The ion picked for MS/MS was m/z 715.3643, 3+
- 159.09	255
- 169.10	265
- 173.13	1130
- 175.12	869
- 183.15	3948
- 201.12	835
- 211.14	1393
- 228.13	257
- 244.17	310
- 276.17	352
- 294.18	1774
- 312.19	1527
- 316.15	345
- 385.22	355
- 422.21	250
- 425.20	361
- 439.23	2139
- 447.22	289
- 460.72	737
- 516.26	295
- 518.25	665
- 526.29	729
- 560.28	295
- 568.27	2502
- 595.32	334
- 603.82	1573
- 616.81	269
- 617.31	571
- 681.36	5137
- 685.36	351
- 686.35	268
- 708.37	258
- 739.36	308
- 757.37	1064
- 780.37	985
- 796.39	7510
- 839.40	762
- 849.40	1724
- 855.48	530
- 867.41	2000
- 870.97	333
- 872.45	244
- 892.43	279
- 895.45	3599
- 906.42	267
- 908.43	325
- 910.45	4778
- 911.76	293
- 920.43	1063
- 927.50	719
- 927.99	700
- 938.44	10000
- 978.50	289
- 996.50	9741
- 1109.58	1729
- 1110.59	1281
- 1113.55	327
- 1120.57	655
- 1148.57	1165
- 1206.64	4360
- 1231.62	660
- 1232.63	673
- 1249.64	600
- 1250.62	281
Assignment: LRDMTYSAPITVDIEYTR
Estimated probability: 99%
PTMs: none | Calculated monoisotopic mass: 2143.0620 Da | Bonds covered: 15 of 17 | Neutral mass: 2143.071 Da | Order not shown by the fragments: L1-D3
Interpreted peaks:
169.10	int(AP)
173.13	int(TV-CO)
175.12	y1
183.15	int(PI-CO)
201.12	int(TV)
211.14	int(PI)
276.17	y2
294.18	int(PIT-H2O)
312.19	int(PIT)
316.15	int(TVD)
385.22	b3
422.21	y3-NH3
425.20	b7-H2O^2+
439.23	y3
460.72	b8-H2O^2+
516.26	b4
518.25	b9^2+
526.29	int(PITVD)
568.27	y4
603.82	y10^2+
617.31	b5
681.36	y5
780.37	b6
796.39	y6
849.40	b7-H2O
867.41	b7
895.45	y7
910.45	a8
920.43	b8-H2O
938.44	b8
978.50	y8-H2O
996.50	y8
1109.58	y9
1148.57	b10
1206.64	y10
1231.62	b11-H2O
1232.63	b11-H2O M+1

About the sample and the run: The sample material stems from Homo sapiens. Sample details: treatment: SP1 motif DNA; method: label-free; reduction/alkylation: TCEP and MMTS. Digested with trypsin. Fragmentation technique: HCD.